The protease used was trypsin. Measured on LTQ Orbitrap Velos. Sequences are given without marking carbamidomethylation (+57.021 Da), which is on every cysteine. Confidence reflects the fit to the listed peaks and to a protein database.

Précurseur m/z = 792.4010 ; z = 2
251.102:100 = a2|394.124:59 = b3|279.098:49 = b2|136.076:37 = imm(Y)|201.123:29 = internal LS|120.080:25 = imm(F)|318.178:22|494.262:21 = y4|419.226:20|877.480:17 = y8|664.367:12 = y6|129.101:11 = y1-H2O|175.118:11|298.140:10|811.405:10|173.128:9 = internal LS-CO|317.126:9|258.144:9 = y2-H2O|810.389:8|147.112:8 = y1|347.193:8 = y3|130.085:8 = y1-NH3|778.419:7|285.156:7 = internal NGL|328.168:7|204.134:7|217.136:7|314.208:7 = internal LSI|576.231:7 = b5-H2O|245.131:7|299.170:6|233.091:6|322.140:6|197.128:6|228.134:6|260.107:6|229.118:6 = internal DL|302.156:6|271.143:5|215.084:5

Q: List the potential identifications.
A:
* DYDLSIVNGLFAEK, probability 0.99